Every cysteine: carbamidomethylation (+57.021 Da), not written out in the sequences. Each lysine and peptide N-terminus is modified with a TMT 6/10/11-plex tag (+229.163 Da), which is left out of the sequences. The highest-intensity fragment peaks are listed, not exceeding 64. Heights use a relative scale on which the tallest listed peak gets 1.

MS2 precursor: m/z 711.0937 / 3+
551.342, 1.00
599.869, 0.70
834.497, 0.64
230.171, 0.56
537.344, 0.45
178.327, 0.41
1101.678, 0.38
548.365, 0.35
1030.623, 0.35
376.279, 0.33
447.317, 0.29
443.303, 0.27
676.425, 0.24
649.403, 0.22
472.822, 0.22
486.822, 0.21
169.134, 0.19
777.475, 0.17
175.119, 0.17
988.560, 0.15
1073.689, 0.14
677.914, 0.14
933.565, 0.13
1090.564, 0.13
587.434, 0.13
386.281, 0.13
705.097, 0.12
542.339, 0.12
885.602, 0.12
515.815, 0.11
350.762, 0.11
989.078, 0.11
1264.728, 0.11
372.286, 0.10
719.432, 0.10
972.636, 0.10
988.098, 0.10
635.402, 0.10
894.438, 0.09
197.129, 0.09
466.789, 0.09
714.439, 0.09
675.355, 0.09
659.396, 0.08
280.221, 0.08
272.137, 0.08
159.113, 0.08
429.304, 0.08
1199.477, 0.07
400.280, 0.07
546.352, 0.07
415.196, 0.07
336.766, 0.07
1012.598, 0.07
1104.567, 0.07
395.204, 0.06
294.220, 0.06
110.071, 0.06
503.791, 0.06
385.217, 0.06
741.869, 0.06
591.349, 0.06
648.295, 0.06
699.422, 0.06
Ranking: {"KLANSEPVGTQTAK": 0.99}
Elemental formula: C85[13C]12H166N21[15N]3O28; Theoretical neutral mass: 2130.2617 Da; Precursor error: -1.1 ppm; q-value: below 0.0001; Precursor neutral mass: 2130.259 Da; Residues the ladder does not order: none
Peak assignments: 376.279 is y1, 447.317 is y2, 548.365 is y3, 676.425 is y4, 777.475 is y5, 834.497 is y6, 933.565 is y7, 1030.623 is y8, 515.815 is y8^2+, 587.434 is b1, 294.220 is b1^2+, 350.762 is b2^2+, 386.281 is b3^2+, 885.602 is b4, 443.303 is b4^2+, 972.636 is b5, 486.822 is b5^2+, 1101.678 is b6, 551.342 is b6^2+, 599.869 is b7^2+, 649.403 is b8^2+, 677.914 is b9^2+, 429.304 is y2-H2O, 659.396 is y4-NH3, 542.339 is b6-H2O^2+, 591.349 is b7-NH3^2+, 719.432 is b10-H2O^2+, 1073.689 is a6, 705.097 is p-H2O^3+, 169.134 is internal-PV-CO, 197.129 is internal-PV, 230.171 is cleaved tag

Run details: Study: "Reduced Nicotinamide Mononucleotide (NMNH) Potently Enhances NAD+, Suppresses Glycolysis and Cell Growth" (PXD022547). Source organism: Homo sapiens. Sample conditions: material: cultured cells. Proteolytic enzyme: trypsin. The peptide ions were fragmented by HCD; the mass spectrometer was Orbitrap Fusion Lumos.